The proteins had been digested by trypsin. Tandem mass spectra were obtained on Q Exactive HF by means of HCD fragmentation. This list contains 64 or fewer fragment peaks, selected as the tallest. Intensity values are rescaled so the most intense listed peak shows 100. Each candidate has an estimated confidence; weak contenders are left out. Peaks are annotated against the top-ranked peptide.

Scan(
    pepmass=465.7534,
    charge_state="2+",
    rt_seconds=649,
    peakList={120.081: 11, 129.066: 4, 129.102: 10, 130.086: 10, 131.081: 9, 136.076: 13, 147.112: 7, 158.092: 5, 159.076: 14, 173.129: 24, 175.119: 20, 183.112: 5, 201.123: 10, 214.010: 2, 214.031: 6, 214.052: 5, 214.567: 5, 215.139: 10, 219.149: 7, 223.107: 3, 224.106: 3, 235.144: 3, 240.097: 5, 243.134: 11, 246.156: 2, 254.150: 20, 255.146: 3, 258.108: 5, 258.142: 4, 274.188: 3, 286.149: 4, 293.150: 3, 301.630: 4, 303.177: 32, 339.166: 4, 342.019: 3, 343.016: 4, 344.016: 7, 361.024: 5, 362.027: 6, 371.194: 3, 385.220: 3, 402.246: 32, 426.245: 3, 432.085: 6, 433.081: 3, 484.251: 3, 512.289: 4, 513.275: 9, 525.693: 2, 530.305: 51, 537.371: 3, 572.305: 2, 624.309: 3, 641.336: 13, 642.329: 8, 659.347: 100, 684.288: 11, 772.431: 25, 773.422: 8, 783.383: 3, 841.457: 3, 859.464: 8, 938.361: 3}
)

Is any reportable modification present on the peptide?
No, none.

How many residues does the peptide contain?
Peptide length = 9 residues.

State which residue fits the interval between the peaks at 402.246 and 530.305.
The observed gap, 128.059, agrees with the residue mass of glutamine (Q), 128.059.

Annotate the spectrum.
129.066 internal GA
131.081 a2
158.092 y1-NH3
159.076 b2
173.129 internal SI-CO
175.119 y1
183.112 internal SI-H2O
201.123 internal SI
215.139 internal IE-CO
240.097 internal EQ-H2O
243.134 internal IE
246.156 y2
254.150 b3-H2O
258.108 internal EQ
286.149 y3-NH3
303.177 y3
371.194 internal IEQ
385.220 y4-NH3
402.246 y4
513.275 y5-NH3
530.305 y5
641.336 y6-H2O
659.347 y6
772.431 y7
841.457 y8-H2O
859.464 y8

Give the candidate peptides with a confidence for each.
1. ASIEQVGAR (99%)

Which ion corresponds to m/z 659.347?
m/z 659.347 is identified as y6, representing the last 6 residues (EQVGAR), charge 1+.